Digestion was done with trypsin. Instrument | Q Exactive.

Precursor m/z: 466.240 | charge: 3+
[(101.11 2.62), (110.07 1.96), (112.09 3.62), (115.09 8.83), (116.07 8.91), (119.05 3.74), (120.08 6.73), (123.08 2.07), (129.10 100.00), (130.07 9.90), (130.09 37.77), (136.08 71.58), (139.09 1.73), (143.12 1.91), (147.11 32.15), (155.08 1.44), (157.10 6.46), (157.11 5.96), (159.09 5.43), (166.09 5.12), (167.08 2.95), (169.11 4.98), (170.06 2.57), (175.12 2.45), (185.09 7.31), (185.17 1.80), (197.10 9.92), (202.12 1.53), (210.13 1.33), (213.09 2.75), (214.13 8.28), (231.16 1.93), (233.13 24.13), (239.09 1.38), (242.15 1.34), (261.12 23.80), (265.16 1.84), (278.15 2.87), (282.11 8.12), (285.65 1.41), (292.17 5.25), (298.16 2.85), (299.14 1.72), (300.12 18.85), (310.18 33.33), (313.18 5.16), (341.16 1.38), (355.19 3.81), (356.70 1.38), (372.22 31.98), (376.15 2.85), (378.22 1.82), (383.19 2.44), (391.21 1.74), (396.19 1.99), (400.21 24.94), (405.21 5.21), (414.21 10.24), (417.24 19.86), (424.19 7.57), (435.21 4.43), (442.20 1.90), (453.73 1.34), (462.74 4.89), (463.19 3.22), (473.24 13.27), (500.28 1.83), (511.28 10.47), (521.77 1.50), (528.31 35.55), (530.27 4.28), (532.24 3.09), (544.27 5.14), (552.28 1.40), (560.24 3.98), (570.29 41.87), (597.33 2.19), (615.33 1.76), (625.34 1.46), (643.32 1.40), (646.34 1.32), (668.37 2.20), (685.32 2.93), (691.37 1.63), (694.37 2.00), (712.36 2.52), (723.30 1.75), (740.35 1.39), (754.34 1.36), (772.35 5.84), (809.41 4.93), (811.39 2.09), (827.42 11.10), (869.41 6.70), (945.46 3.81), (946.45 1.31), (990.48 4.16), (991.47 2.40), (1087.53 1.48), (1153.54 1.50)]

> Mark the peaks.
y1 +K = 147.11 | y2 +Y = 310.18 | y3 +Y = 473.24 | y4 +P = 570.29 | y4²⁺ = 285.65 | y5 +D = 685.32 | y6 +S = 772.35 | y7 +P = 869.41 | y7²⁺ = 435.21 | b2 +RG = 214.13 | b3 +W = 400.21 | b4 +K = 528.31 | b5²⁺ +P = 313.18 | b6²⁺ +S = 356.70 | b7 +D = 827.42 | b7²⁺ = 414.21 | b8²⁺ +P = 462.74 | b9 +Y = 1087.53 | b9²⁺ = 544.27 | y1-H2O = 129.10 | y1-NH3 = 130.09 | y2-H2O = 292.17 | y4-H2O = 552.28 | y6-H2O = 754.34 | b2-NH3 = 197.10 | b3-NH3 = 383.19 | b4-NH3 = 511.28 | b7-H2O = 809.41 | b7-H2O²⁺ = 405.21 | b8-H2O²⁺ = 453.73 | a3 = 372.22 | internal PS-CO = 157.10 | internal PS-H2O = 167.08 | internal PS = 185.09 | internal DP = 213.09 | internal PY-CO = 233.13 | internal PY = 261.12 | internal PSD-H2O = 282.11 | internal PSD = 300.12 | internal DPY = 376.15 | internal PYY = 424.19 | internal SDPY = 463.19 | internal PSDPY = 560.24 | internal PSDPYY = 723.30 | imm. K = 101.11 | imm. R-NH3 = 112.09 | imm. Y = 136.08 | imm. W = 159.09

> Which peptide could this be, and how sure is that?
{"RGWKPSDPYYK": "confident"}